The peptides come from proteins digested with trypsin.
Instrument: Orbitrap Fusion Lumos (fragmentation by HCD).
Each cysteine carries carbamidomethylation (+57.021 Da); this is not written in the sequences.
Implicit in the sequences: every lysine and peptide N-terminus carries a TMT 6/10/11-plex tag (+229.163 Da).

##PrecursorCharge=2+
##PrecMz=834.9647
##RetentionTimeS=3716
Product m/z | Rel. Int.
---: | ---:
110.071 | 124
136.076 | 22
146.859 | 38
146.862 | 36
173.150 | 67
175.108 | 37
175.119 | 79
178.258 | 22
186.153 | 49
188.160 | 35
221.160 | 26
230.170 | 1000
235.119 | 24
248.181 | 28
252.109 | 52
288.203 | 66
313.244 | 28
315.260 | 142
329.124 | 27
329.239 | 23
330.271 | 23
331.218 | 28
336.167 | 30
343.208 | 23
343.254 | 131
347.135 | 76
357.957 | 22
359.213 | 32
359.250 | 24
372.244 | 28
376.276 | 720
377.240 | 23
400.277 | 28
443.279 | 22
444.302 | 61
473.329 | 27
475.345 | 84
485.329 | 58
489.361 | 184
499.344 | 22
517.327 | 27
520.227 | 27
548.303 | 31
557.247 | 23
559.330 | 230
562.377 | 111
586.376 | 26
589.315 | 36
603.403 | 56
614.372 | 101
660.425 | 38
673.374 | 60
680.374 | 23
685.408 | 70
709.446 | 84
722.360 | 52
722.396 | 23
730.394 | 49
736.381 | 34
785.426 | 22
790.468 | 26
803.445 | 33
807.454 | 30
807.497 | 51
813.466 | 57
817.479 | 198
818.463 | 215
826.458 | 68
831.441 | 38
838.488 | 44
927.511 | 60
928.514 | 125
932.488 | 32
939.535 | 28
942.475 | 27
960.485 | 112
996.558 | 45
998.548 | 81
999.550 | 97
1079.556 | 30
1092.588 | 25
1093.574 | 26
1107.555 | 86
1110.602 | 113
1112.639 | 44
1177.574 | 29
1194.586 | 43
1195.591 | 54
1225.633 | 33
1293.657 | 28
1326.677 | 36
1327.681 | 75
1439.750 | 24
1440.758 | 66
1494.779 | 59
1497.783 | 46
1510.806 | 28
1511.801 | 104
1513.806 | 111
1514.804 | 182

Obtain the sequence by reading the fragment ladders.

In neutral form, the 2+ precursor at m/z 834.9647 has a mass of 1667.915 Da.

y-ion ladder, read starting at the C-terminus, from H2O plus a proton (19.018):
y1 376.276: +357.258 = K(+229.16)
y2 475.345: +99.069 = V
y3 562.377: +87.032 = S
y4 709.446: +147.069 = F
y5 838.488: +129.042 = E
y6 939.535: +101.047 = T
y7 996.558: +57.023 = G
y8 1110.602: +114.044 = N
y9 1225.633: +115.031 = D
y10 1326.677: +101.044 = T
Beyond the last y ion, up to the whole peptide (MH+): 342.25 = L/I with the terminal +229.16

b series, N-terminal residue first, counted from a proton (1.007):
b1 343.254: +342.247 = L/I with the terminal +229.16
b2 444.302: +101.048 = T
b3 559.330: +115.028 = D
b4 673.374: +114.044 = N
b5 730.394: +57.020 = G
b6 831.441: +101.047 = T
b7 960.485: +129.044 = E
b8 1107.555: +147.070 = F
b9 1194.586: +87.031 = S
b10 1293.657: +99.071 = V
MH+ less water exceeds the last b ion by 357.25, corresponding to K(+229.16)

The peptide LTDNGTEFSVK is the match, with a theoretical mass of 1667.914 Da. The masses do not tell L from I, so that choice is not read from the ladders.

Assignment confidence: 0.99
Explained peaks:
ion	m/z
cleaved tag	230.170
a1	315.260
b1	343.254
y1-17	359.250
y1	376.276
b2	444.302
y2	475.345
b3	559.330
y3	562.377
b4	673.374
y4	709.446
b5	730.394
a6	803.445
precursor-17^2	826.458
b6	831.441
y5	838.488
a7	932.488
y6	939.535
b7-18	942.475
b7	960.485
y7	996.558
a8	1079.556
y8-18	1092.588
y8-17	1093.574
b8	1107.555
y8	1110.602
b9	1194.586
b9 iso1	1195.591
y9	1225.633
b10	1293.657
y10	1326.677